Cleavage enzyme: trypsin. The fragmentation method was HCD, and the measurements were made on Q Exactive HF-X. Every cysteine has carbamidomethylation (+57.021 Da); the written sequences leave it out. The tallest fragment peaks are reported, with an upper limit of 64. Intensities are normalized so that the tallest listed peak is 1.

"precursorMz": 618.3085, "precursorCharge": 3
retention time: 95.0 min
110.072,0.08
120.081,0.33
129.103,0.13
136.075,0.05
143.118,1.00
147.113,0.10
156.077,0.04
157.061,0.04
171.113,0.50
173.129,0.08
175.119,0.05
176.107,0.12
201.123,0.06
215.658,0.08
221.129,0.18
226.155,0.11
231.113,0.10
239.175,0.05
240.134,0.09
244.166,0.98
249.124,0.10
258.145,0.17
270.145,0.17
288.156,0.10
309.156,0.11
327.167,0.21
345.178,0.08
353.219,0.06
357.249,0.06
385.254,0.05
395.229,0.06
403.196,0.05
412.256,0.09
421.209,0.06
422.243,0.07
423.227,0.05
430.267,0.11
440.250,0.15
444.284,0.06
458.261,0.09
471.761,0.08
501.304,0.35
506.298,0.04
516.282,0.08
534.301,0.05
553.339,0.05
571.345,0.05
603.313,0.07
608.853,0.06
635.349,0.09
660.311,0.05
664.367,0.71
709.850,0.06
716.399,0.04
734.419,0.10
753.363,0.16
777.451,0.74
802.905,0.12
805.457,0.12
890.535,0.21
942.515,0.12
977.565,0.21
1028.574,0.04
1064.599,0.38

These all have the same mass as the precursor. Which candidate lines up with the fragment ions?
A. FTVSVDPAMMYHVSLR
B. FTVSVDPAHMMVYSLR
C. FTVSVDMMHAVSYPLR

C fits best. Ion types: b and y; matched: 7 for A, 7 for B and 13 for C.

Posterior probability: 0.99
Matched peaks:
immonium H 110.072
immonium F 120.081
immonium Y 136.075
y_1 175.119
a_2 221.129
b_2-H2O 231.113
b_2 249.124
y_3 385.254
y_8 2+ 471.761
a_5 506.298
b_5-H2O 516.282
b_5 534.301
y_5 635.349
y_11 2+ 660.311
y_12 2+ 709.850
y_6-H2O 716.399
y_6 734.419
y_13 2+ 753.363
y_14 2+ 802.905
y_7 805.457
y_8 942.515
Probable second peptide in the scan: GLSSLLYGSIPK/2 at m/z 617.86, with y_1 147.113, b_2 171.113, y_2 244.166, b_3 258.145, b_4 345.178, y_3 357.249, y_4 444.284, b_5 458.261, y_5 501.304, b_6 571.345, y_6 664.367, y_7 777.451, y_8 890.535, y_9 977.565, y_10 1064.599